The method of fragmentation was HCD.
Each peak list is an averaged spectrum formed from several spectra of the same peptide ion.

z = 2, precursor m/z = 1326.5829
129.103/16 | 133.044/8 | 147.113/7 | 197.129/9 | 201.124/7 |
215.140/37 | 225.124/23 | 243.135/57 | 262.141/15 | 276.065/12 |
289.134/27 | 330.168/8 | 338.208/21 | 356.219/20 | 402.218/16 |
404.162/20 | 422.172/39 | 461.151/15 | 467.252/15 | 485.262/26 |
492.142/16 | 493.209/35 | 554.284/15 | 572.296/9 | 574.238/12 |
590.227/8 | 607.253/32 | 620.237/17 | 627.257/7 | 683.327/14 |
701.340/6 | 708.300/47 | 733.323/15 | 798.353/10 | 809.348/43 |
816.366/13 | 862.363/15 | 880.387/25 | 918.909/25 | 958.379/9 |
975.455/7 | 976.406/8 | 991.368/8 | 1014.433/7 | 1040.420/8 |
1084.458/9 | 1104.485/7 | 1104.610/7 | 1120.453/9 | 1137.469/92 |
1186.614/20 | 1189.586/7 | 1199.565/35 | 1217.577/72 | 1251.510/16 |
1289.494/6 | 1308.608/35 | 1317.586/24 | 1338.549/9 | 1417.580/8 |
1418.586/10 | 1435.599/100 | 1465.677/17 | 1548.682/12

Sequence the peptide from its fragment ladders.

Given a precursor m/z of 1326.5829 and a charge of 2+, the neutral mass equals 2651.151 Da.

y series | from C-terminus | start H2O + H+ (19.018):
y1 147.113: +128.095 = K
y2 262.141: +115.028 = D
y? 422.172: +160.031 = possibly C + G (order not shown)
y? 493.209: +71.037 = A
y? 607.253: +114.044 = N
y? 708.300: +101.047 = T
y? 809.348: +101.048 = T
y? 880.387: +71.039 = A
y? 1040.420: +160.033 = possibly C + G (order not shown)
y? 1137.469: +97.049 = P
y? 1251.510: +114.041 = N
y? 1338.549: +87.039 = S
y? 1435.599: +97.050 = P
y? 1548.682: +113.083 = L/I
Going from the last y ion to the whole peptide (MH+): 1103.48 = a gap of unknown composition

b series, reading in from the N-terminus, initial value a proton (1.007):
b2 243.135: +242.128 = possibly E + L/I, or K + N (order not shown)
b3 356.219: +113.084 = L/I
b4 485.262: +129.043 = E
b5 572.296: +87.034 = S
b6 701.340: +129.044 = E
b7 816.366: +115.026 = D
b? 1104.485: +288.119 = a gap of unknown composition
b? 1217.577: +113.092 = L/I

These singly charged ions give only part of the sequence: <242.128>LESED<288.119>LPSNP<160.033>ATTNA<160.031>DK. Any L could be I.

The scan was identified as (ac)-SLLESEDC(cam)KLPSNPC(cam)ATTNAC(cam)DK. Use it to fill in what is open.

Gap 242.128 -> (ac)-SL (242.127)
Gap 288.119 -> C(cam)K (288.126)
Gap 160.033 -> C(cam) (160.031)
Gap 160.031 -> C(cam) (160.031)
Calculated mass 2651.151 Da; observed 2651.151 Da.

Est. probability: 0.99
Matched peaks:
mz,ion
129.103,y1-H2O
133.044,imm(C(cam))
147.113,y1
215.140,a2
225.124,b2-H2O
243.135,b2
262.141,y2
276.065,internal-DC(cam)
289.134,internal-C(cam)K
330.168,internal-LES
338.208,b3-H2O
356.219,b3
402.218,internal-C(cam)KL
404.162,y3-H2O
422.172,y3
461.151,internal-ESED
467.252,b4-H2O
485.262,b4
492.142,internal-SEDC(cam)
493.209,y4
554.284,b5-H2O
572.296,b5
590.227,y5-NH3
607.253,y5
627.257,internal-PSNPC(cam)A
683.327,b6-H2O
701.340,b6
708.300,y6
798.353,b7-H2O
809.348,y7
816.366,b7
880.387,y8
918.909,y16^2+
958.379,b8-H2O
1040.420,y9
1084.458,y19^2+
1104.485,b9
1120.453,y10-NH3
1137.469,y10
1189.586,a10
1199.565,b10-H2O
1217.577,b10
1251.510,y11
1317.586,precursor-H2O^2+
1338.549,y12
1417.580,y13-H2O
1418.586,y13-H2O isotope
1435.599,y13
1548.682,y14